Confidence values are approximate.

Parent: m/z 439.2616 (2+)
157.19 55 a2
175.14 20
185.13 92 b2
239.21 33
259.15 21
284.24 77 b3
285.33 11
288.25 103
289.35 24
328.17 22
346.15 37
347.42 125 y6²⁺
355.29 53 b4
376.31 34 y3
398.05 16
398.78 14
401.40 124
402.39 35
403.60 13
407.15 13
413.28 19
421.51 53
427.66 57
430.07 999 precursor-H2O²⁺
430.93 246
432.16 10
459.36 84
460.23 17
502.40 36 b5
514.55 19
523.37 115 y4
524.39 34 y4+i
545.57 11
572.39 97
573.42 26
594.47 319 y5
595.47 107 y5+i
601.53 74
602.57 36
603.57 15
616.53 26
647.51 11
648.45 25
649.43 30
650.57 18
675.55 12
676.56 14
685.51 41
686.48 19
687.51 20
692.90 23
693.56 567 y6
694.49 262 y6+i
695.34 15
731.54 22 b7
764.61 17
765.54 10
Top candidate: ALVAFTQK
P(correct): 0.99
Theoretical neutral mass: 876.5069 Da; Intensity explained: 65%; Organism: Selaginella moellendorffii; Neutral mass: 876.509 Da; Residues whose order the peaks leave open: A1-L2, T6-Q7

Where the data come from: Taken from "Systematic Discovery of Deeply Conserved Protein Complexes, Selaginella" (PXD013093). This one is from Selaginella moellendorffii. Sample conditions: run type: fraction series; material: green tissue; extract: native protein extract, size exclusion chromatography; fraction: SEC fraction 12. Cleaved with trypsin. The spectra were recorded on Orbitrap Fusion Lumos. Fragment m/z values are accurate only to about 0.5.